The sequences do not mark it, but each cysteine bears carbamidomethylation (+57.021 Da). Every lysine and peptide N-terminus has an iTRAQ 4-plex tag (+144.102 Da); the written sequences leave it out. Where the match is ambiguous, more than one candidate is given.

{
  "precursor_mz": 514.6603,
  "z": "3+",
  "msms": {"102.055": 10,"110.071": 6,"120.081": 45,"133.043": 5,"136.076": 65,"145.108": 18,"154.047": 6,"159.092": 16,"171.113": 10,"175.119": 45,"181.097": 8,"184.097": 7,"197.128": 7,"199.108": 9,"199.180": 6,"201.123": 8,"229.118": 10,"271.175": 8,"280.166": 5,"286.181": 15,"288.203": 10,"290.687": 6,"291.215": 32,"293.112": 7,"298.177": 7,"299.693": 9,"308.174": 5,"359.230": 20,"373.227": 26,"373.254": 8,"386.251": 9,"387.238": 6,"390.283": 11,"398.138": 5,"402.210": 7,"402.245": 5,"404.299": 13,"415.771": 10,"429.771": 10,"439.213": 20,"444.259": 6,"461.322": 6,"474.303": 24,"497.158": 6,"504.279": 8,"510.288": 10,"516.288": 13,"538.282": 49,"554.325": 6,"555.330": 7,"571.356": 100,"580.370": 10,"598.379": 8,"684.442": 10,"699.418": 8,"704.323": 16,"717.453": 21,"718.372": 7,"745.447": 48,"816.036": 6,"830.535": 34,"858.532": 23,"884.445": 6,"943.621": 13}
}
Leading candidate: RPLSFLLPTVVR
Match probability: 99%
Modifications: only the fixed ones | Elemental formula: C70[13C]3H124N19[15N]O16 | Error: +1.0 ppm | Matched intensity: 52% | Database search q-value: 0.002 | Protein match: Glutathione hydrolase 7 (Ggt7, Q99JP7) | Position in protein: 538-549 | Taxon: Mus musculus | Neutral mass: 1540.959 Da
Fragment assignments:
571.356,y5
745.447,b5
120.081,F immonium
175.119,y1
830.535,a6
373.227,b5^2+
474.303,y4
858.532,b6
717.453,a5
145.108,whole tag
286.181,y5^2+
171.113,internal PT-28
684.442,y6
429.771,b6^2+
580.370,b4-18
199.108,internal PT
299.693,b4^2+
598.379,b4
373.254,y3
201.123,internal LS
181.097,internal PT-18
298.177,internal PLS
290.687,b4-18^2+
554.325,y5-17
280.166,internal PLS-18

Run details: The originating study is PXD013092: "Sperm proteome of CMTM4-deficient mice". organism=Mus musculus. Recorded for this sample: material: sperm; itraq mix: Cmtm4 knockout and wild type. The protein sample was treated with trypsin for digestion. The measurements were made on Q Exactive.